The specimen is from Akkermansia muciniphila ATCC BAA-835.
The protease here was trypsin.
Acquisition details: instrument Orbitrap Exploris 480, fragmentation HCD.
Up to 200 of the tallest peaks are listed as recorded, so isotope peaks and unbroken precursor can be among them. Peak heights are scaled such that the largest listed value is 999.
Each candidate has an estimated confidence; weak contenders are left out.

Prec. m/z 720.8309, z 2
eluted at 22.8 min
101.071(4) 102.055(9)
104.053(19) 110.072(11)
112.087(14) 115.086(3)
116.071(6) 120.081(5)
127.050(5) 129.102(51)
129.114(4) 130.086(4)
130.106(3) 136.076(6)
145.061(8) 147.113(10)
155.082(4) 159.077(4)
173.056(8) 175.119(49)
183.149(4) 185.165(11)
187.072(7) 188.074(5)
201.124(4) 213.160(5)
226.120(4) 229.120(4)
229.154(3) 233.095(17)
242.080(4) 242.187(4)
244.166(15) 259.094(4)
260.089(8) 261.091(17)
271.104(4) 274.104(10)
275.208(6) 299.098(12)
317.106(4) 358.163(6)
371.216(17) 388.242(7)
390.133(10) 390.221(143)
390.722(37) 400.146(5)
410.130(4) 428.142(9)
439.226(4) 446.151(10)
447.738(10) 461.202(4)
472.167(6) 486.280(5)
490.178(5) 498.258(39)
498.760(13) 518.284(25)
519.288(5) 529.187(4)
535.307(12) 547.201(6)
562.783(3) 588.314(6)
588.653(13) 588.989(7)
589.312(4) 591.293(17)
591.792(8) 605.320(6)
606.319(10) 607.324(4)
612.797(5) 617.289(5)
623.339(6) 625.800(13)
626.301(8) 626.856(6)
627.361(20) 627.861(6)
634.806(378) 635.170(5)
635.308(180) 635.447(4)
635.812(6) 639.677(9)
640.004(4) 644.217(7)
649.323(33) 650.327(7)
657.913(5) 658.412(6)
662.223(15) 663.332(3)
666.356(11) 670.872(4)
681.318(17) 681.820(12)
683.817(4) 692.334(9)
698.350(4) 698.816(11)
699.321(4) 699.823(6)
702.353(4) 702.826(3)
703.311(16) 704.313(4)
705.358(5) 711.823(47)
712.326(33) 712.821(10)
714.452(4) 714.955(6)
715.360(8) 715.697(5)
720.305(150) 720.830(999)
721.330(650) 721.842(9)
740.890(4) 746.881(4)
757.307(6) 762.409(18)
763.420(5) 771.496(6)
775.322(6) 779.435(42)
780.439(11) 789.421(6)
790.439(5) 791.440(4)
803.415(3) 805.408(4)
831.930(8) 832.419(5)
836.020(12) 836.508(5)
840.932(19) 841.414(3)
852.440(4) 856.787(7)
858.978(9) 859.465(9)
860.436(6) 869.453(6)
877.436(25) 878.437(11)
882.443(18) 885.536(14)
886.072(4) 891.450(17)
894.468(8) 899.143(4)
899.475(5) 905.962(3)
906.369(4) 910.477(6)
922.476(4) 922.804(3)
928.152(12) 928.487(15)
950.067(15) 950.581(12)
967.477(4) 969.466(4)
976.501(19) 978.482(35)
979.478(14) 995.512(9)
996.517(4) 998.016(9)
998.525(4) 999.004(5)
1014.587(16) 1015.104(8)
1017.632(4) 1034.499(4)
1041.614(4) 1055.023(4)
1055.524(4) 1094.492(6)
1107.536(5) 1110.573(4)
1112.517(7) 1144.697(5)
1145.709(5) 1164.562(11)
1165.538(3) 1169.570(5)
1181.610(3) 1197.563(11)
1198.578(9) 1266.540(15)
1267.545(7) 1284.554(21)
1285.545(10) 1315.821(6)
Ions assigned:
* 720.830 = p^2
* 721.330 = p^2 13C
* 634.806 = y11^2
* 635.308 = y11^2 13C
* 390.221 = y6^2
* 175.119 = y1
* 711.823 = p-H2O^2
* 779.435 = y6
* 498.258 = y8^2
* 390.722 = y6^2 13C
* 978.482 = y8-NH3
* 712.326 = p-H2O^2 13C
* 649.323 = y5-NH3
* 518.284 = y4-NH3
* 877.436 = y7-NH3
* 104.053 = imm. M
* 762.409 = y6-NH3
* 591.293 = y10^2
* 371.216 = y3-NH3
* 662.223 = b7
* 1266.540 = b12
* 979.478 = y8-NH3 13C
* 112.087 = imm. R-NH3
* 625.800 = y11-H2O^2
* 498.760 = y8^2 13C
* 535.307 = y4
* 299.098 = b4-H2O
* 878.437 = y7-NH3 13C
* 666.356 = y5
* 1164.562 = y10-NH3
* 780.439 = y6 13C
* 446.151 = b5
* 274.104 = int(SGE)
* 447.738 = y7^2
* 692.334 = y12^2
* 995.512 = y8
* 428.142 = b5-H2O
* 102.055 = imm. E
* 626.301 = y11-H2O^2 13C
* 173.056 = b2
* 145.061 = a2
* 591.792 = y10^2 13C
* 260.089 = b3
* 894.468 = y7
* 187.072 = int(GE)
* 1267.545 = b12 13C
* 644.217 = b7-H2O
* 650.327 = y5-NH3 13C
* 388.242 = y3
* 775.322 = b8
* 635.812 = y11^2 13C2
* 757.307 = b8-H2O
* 547.201 = b6
* 519.288 = y4-NH3 13C
* 120.081 = imm. F
* 1107.536 = y9-NH3
* 317.106 = b4
* 201.124 = int(DL-CO)
* 129.114 = imm. R
* 906.369 = b9
* 996.517 = y8 13C
* 529.187 = b6-H2O
* 439.226 = y7-NH3^2
* 229.120 = int(DL)
* 242.080 = b3-H2O
* 159.077 = int(GE-CO)
* 683.817 = y12-NH3^2
* 562.783 = y9^2
Best match: GDSGETDLMFGRR
Conf.: 0.99
Elemental formula: C58H93N19O22S
Monoisotopic mass: 1439.6463 Da
Mass error: +0.6 ppm
Bond coverage: 11 of 12
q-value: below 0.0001
Organism: Akkermansia muciniphila
Measured neutral mass: 1439.647 Da
Order taken from the database: G11-R12